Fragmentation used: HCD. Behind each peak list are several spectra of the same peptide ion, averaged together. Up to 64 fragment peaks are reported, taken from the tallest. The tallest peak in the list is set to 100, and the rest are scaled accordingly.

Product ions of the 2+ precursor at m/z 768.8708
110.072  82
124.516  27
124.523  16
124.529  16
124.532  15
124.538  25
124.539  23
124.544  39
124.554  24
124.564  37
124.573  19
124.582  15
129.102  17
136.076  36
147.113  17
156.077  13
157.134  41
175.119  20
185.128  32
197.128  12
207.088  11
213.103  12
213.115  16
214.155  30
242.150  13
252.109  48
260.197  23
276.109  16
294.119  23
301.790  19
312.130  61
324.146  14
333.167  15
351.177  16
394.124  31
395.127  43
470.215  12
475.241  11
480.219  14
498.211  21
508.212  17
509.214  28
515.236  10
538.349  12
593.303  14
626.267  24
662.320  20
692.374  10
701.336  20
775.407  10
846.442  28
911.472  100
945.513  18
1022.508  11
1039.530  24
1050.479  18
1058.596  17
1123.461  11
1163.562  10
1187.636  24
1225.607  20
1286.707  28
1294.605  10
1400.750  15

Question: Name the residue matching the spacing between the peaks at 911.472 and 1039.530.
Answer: Between the peaks lies a gap of 128.058, matching glutamine (Q), for which the residue mass is 128.059.

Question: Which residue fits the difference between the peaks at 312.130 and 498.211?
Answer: Observed 186.081, residue mass 186.079, matched to tryptophan (W).

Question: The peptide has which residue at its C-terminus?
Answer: Arginine (R)

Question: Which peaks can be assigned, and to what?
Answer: 175.119: y1, 475.241: y3, 701.336: y5, 911.472: y7, 1039.530: y8, 312.130: b3, 498.211: b4, 626.267: b5, 1022.508: y8-17, 294.119: b3-18, 470.215: a4, 110.072: imm H, 136.076: imm Y

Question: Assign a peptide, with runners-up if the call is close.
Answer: SSHWQPLPEYHR, 0.99

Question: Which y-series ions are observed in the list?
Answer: y1, y3, y5, y7 and y8.

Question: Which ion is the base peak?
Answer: Assignment for m/z 911.472: y7, i.e. the last 7 residues (PLPEYHR), charge 1+.

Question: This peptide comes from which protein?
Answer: Glyoxylate/hydroxypyruvate reductase A (ghrA, P75913), residues 123 to 134.